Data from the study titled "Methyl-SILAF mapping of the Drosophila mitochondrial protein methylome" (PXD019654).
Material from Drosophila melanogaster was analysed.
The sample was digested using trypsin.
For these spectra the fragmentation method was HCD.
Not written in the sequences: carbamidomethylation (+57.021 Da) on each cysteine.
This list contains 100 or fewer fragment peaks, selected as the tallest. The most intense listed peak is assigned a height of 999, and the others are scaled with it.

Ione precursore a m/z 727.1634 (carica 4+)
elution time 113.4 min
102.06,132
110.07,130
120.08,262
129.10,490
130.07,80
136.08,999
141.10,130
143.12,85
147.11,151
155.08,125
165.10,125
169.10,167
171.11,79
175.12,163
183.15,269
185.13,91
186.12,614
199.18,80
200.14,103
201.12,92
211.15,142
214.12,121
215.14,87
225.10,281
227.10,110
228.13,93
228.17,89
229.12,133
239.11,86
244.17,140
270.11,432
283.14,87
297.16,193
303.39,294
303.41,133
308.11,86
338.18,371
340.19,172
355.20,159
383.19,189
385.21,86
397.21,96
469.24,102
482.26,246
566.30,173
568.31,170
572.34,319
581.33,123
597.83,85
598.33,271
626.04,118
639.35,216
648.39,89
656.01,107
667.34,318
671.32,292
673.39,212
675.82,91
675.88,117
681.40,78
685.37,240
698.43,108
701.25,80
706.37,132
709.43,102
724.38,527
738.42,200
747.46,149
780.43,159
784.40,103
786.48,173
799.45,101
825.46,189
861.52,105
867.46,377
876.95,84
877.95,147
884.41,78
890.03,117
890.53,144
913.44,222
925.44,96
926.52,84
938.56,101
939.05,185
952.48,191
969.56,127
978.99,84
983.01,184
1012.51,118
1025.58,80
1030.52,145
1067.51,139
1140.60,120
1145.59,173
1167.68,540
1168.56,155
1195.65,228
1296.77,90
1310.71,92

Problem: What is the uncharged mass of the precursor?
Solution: 2904.624 Da = 4 × (m/z − 1.00728).

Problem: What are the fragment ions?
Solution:
imm E: 102.06
y1-H2O: 129.10
imm Y: 136.08
a2: 141.10
y1: 147.11
b2: 169.10
y2-H2O: 228.17
int(PGD): 270.11
int(PGQ): 283.14
int(PAQ): 297.16
int(PGDI): 383.19
int(GDIV): 385.21
b5: 469.24
int(PGDIV): 482.26
int(PAQTAV): 568.31
y5: 572.34
int(PGDIVV): 581.33
y18³⁺: 626.04
b7: 639.35
y12²⁺: 648.39
y6: 673.39
b8: 738.42
y14²⁺: 747.46
y7: 786.48
y16²⁺: 861.52
b9: 867.46
y17²⁺: 890.03
y17²⁺ M+1: 890.53
y18²⁺: 938.56
y18²⁺ M+1: 939.05
b10-H2O: 1012.51
b10: 1030.52
y11: 1167.68

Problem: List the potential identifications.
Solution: APAQTAVVEYPGDIVVKPGQVLTPTQVK (0.98)

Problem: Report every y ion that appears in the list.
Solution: y1, y5, y6, y7, y11, y12, y14, y16, y17 and y18.

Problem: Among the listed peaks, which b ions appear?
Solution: b2, b5, b7, b8, b9 and b10.

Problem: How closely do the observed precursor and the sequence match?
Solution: A theoretical m/z of 727.1563 puts the error at +9.8 ppm.

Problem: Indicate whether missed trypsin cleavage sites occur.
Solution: Zero missed sites.